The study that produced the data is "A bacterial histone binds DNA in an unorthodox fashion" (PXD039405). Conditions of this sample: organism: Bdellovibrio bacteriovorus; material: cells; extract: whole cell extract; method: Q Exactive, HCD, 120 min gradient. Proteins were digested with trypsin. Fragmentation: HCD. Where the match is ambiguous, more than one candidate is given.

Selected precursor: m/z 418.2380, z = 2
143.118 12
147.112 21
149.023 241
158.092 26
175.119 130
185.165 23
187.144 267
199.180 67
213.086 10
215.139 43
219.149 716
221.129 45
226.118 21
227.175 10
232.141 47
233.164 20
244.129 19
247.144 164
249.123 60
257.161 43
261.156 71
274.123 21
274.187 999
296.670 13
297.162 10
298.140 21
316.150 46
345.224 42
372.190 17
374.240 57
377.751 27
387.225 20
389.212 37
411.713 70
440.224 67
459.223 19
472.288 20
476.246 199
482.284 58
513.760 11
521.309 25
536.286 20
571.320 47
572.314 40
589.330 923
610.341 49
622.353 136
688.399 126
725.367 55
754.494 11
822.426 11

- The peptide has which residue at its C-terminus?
  R = arginine.

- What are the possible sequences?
  FVLSDVR, probability 99%

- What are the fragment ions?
  y1 175.119 | y2 274.187 | y3 389.212 | y4 476.246 | y5 589.330 | y6 688.399 | b2 247.144 | y1-NH3 158.092 | y2-NH3 257.161 | y3-NH3 372.190 | y4-NH3 459.223 | y5-H2O 571.320 | a2 219.149 | internal LSD-H2O 298.140 | internal LSD 316.150

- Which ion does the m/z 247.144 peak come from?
  Peak at m/z 247.144, assigned b2: the first 2 residues (FV), charge 1+.

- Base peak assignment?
  The ion y2 accounts for m/z 274.187: the last 2 residues (VR), charge 1+.

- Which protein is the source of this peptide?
  DNA gyrase subunit A (gyrA, A0A150WQX8, Bdellovibrio bacteriovorus), residues 457 to 463.